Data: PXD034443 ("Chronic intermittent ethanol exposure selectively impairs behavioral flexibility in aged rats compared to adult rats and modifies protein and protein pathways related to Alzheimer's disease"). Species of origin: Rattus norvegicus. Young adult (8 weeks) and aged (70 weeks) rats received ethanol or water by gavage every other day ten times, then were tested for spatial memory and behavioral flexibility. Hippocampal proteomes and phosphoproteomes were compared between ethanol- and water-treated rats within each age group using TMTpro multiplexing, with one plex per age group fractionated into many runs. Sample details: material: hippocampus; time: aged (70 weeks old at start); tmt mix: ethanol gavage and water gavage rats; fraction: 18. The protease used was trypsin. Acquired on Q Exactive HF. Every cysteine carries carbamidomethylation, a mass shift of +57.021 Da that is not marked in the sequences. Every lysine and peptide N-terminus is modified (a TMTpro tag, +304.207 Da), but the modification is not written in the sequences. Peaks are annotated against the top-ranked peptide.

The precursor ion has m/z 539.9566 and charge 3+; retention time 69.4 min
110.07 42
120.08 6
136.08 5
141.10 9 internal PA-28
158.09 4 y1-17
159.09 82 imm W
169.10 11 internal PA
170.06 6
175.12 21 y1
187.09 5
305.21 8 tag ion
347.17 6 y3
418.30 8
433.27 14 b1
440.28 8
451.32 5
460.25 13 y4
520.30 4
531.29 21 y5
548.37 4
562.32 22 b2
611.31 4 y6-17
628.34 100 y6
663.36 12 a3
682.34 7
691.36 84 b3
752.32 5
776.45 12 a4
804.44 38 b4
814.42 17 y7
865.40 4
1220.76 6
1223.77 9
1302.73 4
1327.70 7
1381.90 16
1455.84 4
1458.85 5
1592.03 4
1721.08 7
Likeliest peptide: QEEIWPALGDR (prob. 99%)
Theoretical neutral mass: 1616.8483 Da
Mass error: -0.2 ppm
Matched intensity: 74%
Neutral mass: 1616.848 Da
Order not fixed by the main ion series: G9-D10